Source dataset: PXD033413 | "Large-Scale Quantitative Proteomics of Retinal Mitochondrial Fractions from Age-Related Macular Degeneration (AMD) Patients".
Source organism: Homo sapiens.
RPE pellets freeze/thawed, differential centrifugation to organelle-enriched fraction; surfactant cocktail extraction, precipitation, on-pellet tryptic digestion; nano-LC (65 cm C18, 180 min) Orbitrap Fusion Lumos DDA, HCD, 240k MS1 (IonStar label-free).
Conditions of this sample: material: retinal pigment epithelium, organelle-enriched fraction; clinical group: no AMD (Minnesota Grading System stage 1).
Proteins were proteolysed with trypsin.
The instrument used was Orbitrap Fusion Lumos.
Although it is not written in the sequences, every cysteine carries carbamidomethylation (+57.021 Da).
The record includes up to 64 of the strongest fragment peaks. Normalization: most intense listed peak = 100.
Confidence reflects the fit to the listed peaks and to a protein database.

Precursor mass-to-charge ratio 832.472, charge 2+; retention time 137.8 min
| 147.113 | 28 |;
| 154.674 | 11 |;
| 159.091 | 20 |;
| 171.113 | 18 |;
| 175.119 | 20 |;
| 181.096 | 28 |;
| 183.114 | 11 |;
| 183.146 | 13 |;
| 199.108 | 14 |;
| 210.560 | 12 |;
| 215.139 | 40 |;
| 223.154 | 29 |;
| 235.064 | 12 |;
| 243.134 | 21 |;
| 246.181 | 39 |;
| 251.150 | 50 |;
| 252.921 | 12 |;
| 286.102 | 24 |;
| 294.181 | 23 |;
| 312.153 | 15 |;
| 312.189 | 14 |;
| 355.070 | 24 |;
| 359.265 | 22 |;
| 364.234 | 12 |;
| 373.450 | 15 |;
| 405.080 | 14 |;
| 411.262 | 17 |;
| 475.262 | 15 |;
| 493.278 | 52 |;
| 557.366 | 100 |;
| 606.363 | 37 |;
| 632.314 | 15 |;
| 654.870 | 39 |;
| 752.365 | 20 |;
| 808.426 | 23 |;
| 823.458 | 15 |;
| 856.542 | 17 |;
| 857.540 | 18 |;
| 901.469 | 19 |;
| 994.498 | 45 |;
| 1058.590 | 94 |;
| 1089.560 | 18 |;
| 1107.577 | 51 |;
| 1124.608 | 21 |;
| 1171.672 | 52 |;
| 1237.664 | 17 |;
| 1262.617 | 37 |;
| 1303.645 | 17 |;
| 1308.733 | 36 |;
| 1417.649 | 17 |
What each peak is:
147.11,y1
159.09,immonium W
171.11,int PT-CO
181.10,int PT-H2O
199.11,int PT
215.14,a2
223.15,int IH-CO
243.13,b2
246.18,y2
251.15,int IH
294.18,int LPT-H2O
312.19,int LPT
359.27,y3
364.23,int LIH
411.26,int PTLV
475.26,b4-H2O
493.28,b4
557.37,y5
606.36,b5
654.87,y11(2+)
808.43,b7
994.50,b8
1058.59,y9
1107.58,b9
1171.67,y10
1308.73,y11
Sequences that fit: {"ELIHISDWLPTLVK": "99%"}
Monoisotopic mass: 1662.9345 Da | Share of listed intensity explained: 69% | Bond coverage: 10 of 13 | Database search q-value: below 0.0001 | Source protein: Arylsulfatase B (ARSB, P15848) | Location: 346-359 | Organism: Homo sapiens | Precursor neutral mass: 1662.929 Da | Residues the ladder does not order: E1-L2, S6-D7, P10-T11